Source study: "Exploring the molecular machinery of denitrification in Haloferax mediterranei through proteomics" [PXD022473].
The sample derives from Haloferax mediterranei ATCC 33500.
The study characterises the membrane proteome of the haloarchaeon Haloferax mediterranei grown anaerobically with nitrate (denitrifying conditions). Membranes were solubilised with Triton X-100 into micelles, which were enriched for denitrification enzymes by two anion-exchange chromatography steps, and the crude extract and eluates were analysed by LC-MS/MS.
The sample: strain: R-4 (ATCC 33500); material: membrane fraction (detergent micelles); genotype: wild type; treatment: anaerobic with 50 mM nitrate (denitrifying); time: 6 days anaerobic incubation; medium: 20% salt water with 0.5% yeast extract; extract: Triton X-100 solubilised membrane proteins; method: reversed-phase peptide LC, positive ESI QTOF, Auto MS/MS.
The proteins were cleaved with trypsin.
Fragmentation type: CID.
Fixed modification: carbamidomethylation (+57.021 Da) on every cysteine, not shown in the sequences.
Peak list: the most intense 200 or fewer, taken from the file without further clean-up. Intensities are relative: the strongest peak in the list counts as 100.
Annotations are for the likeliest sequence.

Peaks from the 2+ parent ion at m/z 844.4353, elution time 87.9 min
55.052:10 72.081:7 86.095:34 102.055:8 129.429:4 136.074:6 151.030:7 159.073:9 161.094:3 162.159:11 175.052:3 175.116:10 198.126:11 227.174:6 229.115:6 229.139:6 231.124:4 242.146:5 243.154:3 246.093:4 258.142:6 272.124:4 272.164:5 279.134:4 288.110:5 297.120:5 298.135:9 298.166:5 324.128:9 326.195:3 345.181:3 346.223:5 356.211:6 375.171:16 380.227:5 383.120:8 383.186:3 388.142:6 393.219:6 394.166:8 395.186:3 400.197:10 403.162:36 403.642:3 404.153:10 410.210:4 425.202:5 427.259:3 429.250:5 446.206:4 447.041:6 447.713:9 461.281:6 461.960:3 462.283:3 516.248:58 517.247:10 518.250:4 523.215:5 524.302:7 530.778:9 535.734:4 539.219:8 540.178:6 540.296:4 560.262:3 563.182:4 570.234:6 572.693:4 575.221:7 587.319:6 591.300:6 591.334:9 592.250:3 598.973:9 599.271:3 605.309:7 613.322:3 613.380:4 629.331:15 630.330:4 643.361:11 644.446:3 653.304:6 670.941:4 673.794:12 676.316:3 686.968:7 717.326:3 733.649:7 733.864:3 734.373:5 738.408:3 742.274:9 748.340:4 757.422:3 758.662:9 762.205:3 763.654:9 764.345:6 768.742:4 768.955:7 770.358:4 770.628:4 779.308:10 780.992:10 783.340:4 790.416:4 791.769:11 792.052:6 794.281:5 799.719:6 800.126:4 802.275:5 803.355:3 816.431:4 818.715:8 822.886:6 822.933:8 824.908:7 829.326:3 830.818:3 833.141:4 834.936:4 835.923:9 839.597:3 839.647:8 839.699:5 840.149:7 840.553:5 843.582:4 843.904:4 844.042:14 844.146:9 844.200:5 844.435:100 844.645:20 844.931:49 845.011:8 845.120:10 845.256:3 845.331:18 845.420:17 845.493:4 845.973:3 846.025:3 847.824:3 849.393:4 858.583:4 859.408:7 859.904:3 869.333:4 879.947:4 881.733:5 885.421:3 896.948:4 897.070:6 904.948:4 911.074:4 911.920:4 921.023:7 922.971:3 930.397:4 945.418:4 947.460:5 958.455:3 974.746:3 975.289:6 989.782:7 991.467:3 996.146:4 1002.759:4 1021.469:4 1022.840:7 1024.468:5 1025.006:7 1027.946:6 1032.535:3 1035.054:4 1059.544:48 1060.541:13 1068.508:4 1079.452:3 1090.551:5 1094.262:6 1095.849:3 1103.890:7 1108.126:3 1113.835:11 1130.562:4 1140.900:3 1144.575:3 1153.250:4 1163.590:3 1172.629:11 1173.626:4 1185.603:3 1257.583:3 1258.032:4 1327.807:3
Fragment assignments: 175.12 y1 +R, 461.28 y4 +ASK, 734.37 y7 +GTD, 849.39 y8 +D, 425.20 y8²⁺, 1059.54 y10 +PI, 1172.63 y11 +I, 643.36 y12²⁺ +L, 757.42 y14²⁺ +DI, 175.05 b1 +(+43.01)-M, 403.16 b3 +DI, 516.25 b4 +L, 629.33 b5 +I, 375.17 a3, 835.92 precursor-NH3²⁺, 844.44 precursor²⁺, 86.10 immonium L/I, 462.28 y4+i, 517.25 b4+i, 518.25 b4+2i, 630.33 b5+i, 844.93 precursor²⁺+i, 1060.54 y10+i, 1173.63 y11+i
Possible peptides:
* (+43.01)-MDILIPIDGTDASKR [90%]
Molecular formula: C71H122N20O25S
Matched intensity: 32%
Backbone bonds with an ion: 8 of 14
Source protein: Stress response protein (usp, I3R8Y2)
Location: 1-15
Observed mass: 1686.856 Da
Residues the ladder does not order: D2-I3, P6-I7, G9-D11, A12-K14